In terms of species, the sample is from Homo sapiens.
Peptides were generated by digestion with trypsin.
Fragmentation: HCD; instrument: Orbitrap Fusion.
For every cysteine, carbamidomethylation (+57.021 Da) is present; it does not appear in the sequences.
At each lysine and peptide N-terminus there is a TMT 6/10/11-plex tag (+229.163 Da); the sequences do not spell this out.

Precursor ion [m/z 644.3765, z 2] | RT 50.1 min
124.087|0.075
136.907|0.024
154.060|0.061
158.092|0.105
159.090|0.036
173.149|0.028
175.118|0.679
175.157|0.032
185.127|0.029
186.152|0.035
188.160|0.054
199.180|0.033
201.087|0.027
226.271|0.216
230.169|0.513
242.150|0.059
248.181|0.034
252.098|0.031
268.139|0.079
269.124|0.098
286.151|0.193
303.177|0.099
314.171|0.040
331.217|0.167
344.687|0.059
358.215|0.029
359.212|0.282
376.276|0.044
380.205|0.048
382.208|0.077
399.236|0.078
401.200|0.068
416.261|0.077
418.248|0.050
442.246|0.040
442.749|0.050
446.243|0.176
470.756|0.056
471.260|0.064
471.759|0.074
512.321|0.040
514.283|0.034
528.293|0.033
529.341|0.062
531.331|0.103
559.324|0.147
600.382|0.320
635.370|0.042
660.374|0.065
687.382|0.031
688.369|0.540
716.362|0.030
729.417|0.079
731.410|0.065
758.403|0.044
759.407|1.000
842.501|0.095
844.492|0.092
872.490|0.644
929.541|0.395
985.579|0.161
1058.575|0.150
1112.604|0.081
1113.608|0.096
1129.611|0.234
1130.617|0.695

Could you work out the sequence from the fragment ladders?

The uncharged mass of the precursor at m/z 644.3765 (2+) is 1286.738 Da.

y series (read from the C-terminus; start 19.018, water plus a proton):
y1 175.118: +156.100 = R
y2 303.177: +128.059 = Q
y3 416.261: +113.084 = L/I
y4 529.341: +113.080 = L/I
y5 600.382: +71.041 = A
y6 729.417: +129.035 = E
y7 842.501: +113.084 = L/I
y8 929.541: +87.040 = S
Beyond the last y ion, up to the whole peptide (MH+): 358.20 = E with the terminal +229.16

Take a proton (1.007) as the start and read the b series from the N-terminus:
b1 359.212: +358.205 = E with the terminal +229.16
b2 446.243: +87.031 = S
b3 559.324: +113.081 = L/I
b4 688.369: +129.045 = E
b5 759.407: +71.038 = A
b6 872.490: +113.083 = L/I
b7 985.579: +113.089 = L/I
Interval from the last b ion to the full peptide (MH+ less H2O): 284.16 = a gap that could be Q + R

Result: ESLEALLQR, 1286.740 Da (calculated). The masses do not tell L from I, so that choice is not read from the ladders.

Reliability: 99%
Fragment matches:
b5 759.407
y1 175.118
b6 872.490
b4 688.369
intact tag 230.169
y8 929.541
y5 600.382
b1 359.212
y2-NH3 286.151
b2 446.243
a1 331.217
b7 985.579
b3 559.324
y1-NH3 158.092
a3 531.331
y2 303.177
y7 842.501
a6 844.492
y6 729.417
y3-NH3 399.236
y3 416.261
internal SLEA 401.200
a4 660.374
a5 731.410
y4 529.341
internal LQ 242.150
a2 418.248
p-H2O(2+) 635.370
internal LEA 314.171
y4-NH3 512.321
internal AL 185.127
internal EA 201.087